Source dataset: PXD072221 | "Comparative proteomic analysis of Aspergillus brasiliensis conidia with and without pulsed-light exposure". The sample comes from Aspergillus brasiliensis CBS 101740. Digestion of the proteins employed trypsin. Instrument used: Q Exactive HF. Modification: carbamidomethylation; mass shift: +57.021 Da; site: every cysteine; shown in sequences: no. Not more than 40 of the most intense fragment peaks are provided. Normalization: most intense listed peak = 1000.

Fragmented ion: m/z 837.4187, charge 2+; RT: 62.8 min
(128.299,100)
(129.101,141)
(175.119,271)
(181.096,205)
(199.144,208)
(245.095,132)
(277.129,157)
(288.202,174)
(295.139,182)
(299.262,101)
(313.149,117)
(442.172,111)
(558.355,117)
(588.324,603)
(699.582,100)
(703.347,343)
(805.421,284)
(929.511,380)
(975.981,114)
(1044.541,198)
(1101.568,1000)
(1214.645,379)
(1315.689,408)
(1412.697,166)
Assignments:
ion	m/z
y1	175.119
b2-CH4SO	181.096
b2	245.095
y2	288.202
b3-CH4SO	295.139
int PNT	313.149
b4-H2O	442.172
y4	588.324
y5	703.347
precursor-CH4SO++	805.421
y7	929.511
y8	1044.541
y9	1101.568
y10	1214.645
y11	1315.689
y12-NH3	1412.697
Suggested sequence: M[Oxidation]PNTLGDLIDYHLR
How sure: very high, 99%
Close rivals: nothing close
Elemental formula: C73H116N20O23S
Calculated monoisotopic mass: 1672.8243 Da
Mass error: -0.9 ppm
Matched intensity: 83%
Organism: Aspergillus brasiliensis
Order taken from the database: M1-P2, Y11-H12